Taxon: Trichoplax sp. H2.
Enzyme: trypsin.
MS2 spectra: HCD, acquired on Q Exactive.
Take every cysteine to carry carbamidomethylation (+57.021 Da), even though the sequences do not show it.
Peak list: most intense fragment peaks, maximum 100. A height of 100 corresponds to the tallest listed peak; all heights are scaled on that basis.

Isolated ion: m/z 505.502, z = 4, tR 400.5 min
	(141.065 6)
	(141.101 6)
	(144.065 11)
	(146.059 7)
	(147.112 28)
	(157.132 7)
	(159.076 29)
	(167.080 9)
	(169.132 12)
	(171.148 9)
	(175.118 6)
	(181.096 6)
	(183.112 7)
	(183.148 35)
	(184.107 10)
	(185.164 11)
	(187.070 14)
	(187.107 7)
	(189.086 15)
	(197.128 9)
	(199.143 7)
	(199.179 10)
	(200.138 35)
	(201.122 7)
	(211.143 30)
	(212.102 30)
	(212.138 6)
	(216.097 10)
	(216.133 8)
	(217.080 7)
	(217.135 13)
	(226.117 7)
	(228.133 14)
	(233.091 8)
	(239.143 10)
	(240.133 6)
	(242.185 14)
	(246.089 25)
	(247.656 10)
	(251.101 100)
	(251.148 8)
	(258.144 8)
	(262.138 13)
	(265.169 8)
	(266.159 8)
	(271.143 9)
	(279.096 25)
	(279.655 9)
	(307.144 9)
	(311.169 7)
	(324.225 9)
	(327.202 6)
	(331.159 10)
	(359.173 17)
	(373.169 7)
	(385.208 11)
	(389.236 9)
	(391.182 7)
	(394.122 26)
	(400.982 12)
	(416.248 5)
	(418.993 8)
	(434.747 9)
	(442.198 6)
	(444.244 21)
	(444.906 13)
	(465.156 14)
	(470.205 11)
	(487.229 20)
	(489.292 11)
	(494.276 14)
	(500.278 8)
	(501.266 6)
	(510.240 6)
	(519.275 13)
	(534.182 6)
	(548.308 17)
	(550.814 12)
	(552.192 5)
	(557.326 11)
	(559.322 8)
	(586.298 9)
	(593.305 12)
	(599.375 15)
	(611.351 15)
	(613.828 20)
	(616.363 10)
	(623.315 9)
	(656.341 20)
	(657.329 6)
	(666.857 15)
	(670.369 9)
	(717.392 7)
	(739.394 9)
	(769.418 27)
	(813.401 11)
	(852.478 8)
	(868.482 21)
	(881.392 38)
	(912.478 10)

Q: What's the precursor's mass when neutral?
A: Using (m/z − 1.00728) × 4, the mass is 2017.979 Da.

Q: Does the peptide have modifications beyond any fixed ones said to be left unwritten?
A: No.

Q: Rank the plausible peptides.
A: {"DYDASQLMNIVLHKEDK": "near certain"}

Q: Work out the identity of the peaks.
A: 147.112 -> y1; 251.101 -> a2; 262.138 -> y2; 279.096 -> b2; 327.202 -> internal NIV; 359.173 -> internal LMN; 373.169 -> y3-H2O; 385.208 -> y6++; 391.182 -> y3; 394.122 -> b3; 434.747 -> y7++; 465.156 -> b4; 487.229 -> internal QLMN; 501.266 -> y4-H2O; 519.275 -> y4; 534.182 -> b5-H2O; 548.308 -> y9++; 552.192 -> b5; 613.828 -> y10++; 656.341 -> y5; 670.369 -> y11++; 769.418 -> y6; 868.482 -> y7
Apparently also in the isolation window: SKDIIEPLLKPQWYCK (4+), giving 216.133 -> b2; 307.144 -> y2; 331.159 -> b3; 444.244 -> b4; 470.205 -> y3; 557.326 -> b5; 881.392 -> y6